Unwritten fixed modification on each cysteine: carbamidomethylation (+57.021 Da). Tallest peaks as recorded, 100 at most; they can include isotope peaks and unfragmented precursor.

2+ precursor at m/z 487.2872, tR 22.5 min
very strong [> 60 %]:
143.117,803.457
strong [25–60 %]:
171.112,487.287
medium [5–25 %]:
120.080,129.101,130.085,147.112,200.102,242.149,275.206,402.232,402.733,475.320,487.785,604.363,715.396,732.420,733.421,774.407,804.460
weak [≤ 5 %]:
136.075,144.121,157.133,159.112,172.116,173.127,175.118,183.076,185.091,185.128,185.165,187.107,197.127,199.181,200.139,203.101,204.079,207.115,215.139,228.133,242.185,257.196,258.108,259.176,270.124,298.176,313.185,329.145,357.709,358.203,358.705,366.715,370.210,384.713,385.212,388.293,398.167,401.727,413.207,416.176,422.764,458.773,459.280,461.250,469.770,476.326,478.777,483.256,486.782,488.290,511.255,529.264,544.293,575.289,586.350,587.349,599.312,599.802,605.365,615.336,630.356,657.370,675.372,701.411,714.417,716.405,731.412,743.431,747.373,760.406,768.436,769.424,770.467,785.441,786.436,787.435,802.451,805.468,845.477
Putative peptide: GIAQESLKK, very high
Modified residues: none
Elemental formula: C42H76N12O14
Calculated mass: 972.5604 Da
Explained intensity: 84%
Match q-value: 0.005
Measured neutral mass: 972.560 Da
Peptide ends: one end was not made by the enzyme
Order taken from the database: none
Marked peaks: 129.101 = y1-H2O; 130.085 = y1-NH3; 143.117 = a2; 144.121 = a2 iso1; 147.112 = y1; 157.133 = IA-CO internal; 171.112 = b2; 172.116 = b2 iso1; 185.128 = IA internal; 200.102 = AQ internal; 242.149 = b3; 242.185 = LK internal; 257.196 = y2-H2O; 258.108 = QE internal; 275.206 = y2; 313.185 = IAQ internal; 329.145 = AQE internal; 357.709 = y6-H2O^2; 358.203 = y6-NH3^2; 358.705 = y6-NH3^2 iso1; 366.715 = y6^2; 370.210 = b4; 388.293 = y3; 402.232 = y7^2; 402.733 = y7^2 iso1; 416.176 = AQES internal; 458.773 = y8^2; 475.320 = y4; 476.326 = y4 iso1; 487.287 = parent^2; 487.785 = parent^2 iso1; 488.290 = parent^2 iso2; 586.350 = y5-H2O; 587.349 = y5-H2O iso1; 604.363 = y5; 605.365 = y5 iso1; 714.417 = y6-H2O; 715.396 = y6-NH3; 716.405 = y6-NH3 iso1; 732.420 = y6; 733.421 = y6 iso1; 785.441 = y7-H2O; 786.436 = y7-NH3; 787.435 = y7-NH3 iso1; 803.457 = y7; 804.460 = y7 iso1; 805.468 = y7 iso2

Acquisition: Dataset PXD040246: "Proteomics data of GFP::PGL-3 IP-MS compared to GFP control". The sample was sourced from Caenorhabditis elegans. For digestion, trypsin was used. Recorded with HCD fragmentation (instrument: Orbitrap Exploris 480).